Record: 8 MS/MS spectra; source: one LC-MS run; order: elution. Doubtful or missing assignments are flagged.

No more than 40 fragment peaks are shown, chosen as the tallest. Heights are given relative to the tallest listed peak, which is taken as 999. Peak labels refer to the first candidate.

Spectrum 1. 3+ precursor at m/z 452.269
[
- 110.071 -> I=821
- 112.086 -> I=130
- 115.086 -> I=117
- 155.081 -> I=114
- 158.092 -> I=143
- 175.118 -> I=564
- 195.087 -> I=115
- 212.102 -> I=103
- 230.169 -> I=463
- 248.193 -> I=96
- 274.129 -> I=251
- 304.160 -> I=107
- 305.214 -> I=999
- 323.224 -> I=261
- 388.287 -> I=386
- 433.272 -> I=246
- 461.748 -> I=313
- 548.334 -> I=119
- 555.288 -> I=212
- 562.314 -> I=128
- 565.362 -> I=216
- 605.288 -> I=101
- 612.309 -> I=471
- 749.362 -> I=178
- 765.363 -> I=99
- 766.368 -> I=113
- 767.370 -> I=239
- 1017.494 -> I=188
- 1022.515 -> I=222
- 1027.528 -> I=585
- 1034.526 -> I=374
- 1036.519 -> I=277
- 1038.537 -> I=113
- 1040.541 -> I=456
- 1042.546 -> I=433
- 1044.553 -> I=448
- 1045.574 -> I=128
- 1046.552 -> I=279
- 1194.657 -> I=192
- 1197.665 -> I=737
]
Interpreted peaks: y1 at 175.118, b2 at 433.272, b3 at 562.314, y1-NH3 at 158.092, immonium R-NH3 at 112.086, whole tag at 305.214
Call: [+304.2071]-GAEK[+304.2071]ADR [0.25] or another sequence or form [0.75]
Observed mass: 1353.785 Da

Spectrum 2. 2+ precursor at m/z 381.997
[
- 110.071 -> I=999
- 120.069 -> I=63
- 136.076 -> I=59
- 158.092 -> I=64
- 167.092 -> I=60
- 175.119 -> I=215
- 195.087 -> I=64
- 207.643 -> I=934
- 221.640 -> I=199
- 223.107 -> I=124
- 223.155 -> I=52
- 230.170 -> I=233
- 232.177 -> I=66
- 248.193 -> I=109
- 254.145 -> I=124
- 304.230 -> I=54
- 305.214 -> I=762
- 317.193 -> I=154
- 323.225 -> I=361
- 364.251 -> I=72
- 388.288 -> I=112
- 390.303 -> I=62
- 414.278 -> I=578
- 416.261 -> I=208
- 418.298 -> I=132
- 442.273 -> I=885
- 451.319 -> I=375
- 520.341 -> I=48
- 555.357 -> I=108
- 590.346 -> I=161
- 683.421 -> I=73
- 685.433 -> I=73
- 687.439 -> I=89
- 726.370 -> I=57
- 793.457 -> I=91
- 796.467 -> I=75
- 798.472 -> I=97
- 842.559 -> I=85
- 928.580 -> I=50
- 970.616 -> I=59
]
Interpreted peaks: none
Call: not identified
Observed mass: 761.979 Da

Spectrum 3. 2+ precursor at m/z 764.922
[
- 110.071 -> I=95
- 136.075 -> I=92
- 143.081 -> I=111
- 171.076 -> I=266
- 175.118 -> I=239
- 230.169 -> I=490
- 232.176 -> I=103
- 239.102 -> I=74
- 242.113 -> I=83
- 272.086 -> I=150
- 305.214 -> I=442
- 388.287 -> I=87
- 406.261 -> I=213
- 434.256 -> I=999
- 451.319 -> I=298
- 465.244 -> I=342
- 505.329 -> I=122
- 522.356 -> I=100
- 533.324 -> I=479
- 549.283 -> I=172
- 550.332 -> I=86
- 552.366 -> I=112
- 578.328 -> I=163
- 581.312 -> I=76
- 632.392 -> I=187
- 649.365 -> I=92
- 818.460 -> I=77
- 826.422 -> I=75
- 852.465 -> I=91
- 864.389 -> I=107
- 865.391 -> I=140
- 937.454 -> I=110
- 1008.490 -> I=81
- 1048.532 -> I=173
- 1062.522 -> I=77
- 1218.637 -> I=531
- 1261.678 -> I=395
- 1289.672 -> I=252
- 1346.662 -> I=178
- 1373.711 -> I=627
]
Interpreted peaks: y1 at 451.319, y2 at 552.366, b1 at 434.256, b2 at 549.283, b5 at 864.389, a1 at 406.261, whole tag at 305.214
Call: [+304.2071]-EDEGEITK[+304.2071] [0.80] or another sequence or form [0.20]
Observed mass: 1527.829 Da

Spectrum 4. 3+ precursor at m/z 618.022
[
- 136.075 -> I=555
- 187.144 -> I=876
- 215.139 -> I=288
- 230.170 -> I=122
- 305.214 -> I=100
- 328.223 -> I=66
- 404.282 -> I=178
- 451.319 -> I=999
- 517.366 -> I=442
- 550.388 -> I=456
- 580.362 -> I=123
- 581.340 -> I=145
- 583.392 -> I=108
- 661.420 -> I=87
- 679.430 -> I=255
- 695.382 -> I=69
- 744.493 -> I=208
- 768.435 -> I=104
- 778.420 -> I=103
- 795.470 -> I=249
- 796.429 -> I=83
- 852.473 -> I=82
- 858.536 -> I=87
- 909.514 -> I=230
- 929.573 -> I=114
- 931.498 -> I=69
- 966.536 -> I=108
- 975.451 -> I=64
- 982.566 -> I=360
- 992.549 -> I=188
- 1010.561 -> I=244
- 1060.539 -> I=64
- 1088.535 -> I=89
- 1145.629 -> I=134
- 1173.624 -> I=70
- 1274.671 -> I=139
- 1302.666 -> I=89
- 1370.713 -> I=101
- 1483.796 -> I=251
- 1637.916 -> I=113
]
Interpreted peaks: none
Call: unassigned
Observed mass: 1851.044 Da

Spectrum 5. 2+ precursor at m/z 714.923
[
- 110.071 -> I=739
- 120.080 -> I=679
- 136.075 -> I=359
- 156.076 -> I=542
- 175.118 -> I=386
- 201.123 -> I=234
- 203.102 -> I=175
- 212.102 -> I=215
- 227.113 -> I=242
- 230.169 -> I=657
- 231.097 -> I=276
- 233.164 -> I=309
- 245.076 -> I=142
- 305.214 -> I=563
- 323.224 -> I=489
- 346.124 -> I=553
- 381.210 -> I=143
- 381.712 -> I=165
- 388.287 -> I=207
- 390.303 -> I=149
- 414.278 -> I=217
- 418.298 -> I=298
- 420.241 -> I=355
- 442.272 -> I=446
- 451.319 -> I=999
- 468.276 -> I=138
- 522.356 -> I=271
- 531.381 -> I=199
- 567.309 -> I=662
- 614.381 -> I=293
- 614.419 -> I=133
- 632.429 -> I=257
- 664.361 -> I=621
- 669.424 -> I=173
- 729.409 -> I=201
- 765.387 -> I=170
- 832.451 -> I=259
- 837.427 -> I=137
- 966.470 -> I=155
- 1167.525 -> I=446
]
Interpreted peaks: none
Call: unidentified
Observed mass: 1427.831 Da

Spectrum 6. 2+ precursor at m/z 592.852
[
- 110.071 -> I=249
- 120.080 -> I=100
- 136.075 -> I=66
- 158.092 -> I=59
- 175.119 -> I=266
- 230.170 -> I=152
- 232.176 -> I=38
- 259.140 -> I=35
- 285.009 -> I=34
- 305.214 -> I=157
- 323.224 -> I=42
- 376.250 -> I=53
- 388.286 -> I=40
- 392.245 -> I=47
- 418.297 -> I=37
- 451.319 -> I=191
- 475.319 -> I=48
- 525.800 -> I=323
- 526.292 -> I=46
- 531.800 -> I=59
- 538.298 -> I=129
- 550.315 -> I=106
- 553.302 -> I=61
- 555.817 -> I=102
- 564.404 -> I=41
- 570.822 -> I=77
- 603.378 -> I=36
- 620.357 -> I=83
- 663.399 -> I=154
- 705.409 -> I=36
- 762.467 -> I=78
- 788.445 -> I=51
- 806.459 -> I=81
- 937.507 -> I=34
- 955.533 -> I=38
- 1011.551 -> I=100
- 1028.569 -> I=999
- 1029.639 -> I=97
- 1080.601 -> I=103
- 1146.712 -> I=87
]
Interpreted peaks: y1 at 175.119, b1 at 392.245, b4 at 663.399, b5 at 762.467, y1-NH3 at 158.092, immonium F at 120.080, whole tag at 305.214
Call: [+304.2071]-SVTAVTFR [0.70] or another sequence or form [0.30]
Observed mass: 1183.689 Da

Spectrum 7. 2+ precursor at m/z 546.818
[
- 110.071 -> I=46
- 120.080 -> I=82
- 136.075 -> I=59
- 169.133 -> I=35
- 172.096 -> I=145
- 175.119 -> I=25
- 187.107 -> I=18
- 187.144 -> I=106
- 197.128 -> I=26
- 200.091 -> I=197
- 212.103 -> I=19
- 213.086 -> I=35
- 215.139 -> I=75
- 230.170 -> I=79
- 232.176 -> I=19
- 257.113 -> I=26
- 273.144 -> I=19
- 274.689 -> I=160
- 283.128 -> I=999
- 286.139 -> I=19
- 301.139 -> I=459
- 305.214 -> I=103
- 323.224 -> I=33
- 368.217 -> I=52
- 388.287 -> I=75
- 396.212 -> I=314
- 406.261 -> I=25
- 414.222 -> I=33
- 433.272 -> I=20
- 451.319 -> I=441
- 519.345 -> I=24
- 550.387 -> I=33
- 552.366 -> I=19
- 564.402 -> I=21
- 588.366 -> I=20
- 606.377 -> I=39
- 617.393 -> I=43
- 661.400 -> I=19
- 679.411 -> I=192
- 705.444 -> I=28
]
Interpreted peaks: none
Call: unknown
Observed mass: 1091.621 Da

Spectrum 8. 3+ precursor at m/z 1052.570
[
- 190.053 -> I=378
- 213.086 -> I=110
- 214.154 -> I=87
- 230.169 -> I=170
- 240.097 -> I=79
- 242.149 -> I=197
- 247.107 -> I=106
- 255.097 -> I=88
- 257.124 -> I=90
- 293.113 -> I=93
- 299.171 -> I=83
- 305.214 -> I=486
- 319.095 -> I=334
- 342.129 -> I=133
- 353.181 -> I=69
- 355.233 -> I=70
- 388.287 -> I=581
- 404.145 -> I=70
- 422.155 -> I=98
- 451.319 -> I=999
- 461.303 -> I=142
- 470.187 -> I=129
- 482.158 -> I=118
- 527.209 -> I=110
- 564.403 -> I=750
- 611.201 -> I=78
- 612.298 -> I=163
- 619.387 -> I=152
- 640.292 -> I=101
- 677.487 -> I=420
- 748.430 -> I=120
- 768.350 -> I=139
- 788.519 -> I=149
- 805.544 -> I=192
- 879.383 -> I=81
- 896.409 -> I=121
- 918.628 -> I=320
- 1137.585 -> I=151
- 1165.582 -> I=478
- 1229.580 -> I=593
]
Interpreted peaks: none
Call: none found
Observed mass: 3154.688 Da

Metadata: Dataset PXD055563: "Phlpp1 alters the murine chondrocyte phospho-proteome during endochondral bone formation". Organism of origin: Mus musculus. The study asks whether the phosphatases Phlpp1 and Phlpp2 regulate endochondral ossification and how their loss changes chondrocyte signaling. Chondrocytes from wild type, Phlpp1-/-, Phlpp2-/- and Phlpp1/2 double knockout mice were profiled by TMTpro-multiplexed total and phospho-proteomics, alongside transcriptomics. The sample: material: chondrocytes; extract: total protein (unenriched); fraction: 10. The peptides result from digestion with trypsin. Run on Orbitrap Fusion Lumos.